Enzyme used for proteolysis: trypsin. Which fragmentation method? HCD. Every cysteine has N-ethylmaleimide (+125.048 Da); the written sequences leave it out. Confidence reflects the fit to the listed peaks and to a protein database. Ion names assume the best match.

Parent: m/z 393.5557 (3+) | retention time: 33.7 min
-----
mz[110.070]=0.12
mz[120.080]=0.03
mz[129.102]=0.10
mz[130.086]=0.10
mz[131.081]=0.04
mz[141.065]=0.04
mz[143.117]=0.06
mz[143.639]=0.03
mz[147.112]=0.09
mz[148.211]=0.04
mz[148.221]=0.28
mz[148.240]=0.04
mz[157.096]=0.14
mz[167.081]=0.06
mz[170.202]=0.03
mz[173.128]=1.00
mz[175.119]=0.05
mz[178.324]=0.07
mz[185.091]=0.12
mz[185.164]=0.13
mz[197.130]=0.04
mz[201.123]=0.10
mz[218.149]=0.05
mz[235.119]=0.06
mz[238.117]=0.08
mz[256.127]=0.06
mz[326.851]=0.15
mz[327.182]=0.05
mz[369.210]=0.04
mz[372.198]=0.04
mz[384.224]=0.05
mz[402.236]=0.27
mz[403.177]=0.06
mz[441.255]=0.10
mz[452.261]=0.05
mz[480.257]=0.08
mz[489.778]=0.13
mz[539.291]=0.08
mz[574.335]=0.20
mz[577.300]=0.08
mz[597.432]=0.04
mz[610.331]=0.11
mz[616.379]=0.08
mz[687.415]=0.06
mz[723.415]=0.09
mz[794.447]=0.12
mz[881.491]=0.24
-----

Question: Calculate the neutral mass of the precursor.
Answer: 1177.645 Da, where the mass equals 3 times (m/z − 1.00728).

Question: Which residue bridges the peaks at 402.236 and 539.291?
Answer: The gap amounts to 137.055; the matching residue is histidine (H) at residue mass 137.059.

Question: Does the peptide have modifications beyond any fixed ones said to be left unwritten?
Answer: No, nothing to report.

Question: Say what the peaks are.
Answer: 173.128: a2; 402.236: y4; 881.491: y9; 326.851: y10^3; 157.096: internal PS-CO; 489.778: y10^2; 794.447: y8; 110.070: immonium H; 185.091: internal PS; 610.331: y6; 129.102: y1-H2O; 130.086: y1-NH3; 201.123: b2; 147.112: y1; 723.415: y7; 539.291: y5; 238.117: internal PSA-H2O; 256.127: internal PSA; 167.081: internal PS-H2O; 235.119: internal HP; 384.224: y4-H2O; 218.149: y2; 369.210: internal LPSA

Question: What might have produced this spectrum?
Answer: SLPSALAHPSAK - high, 99%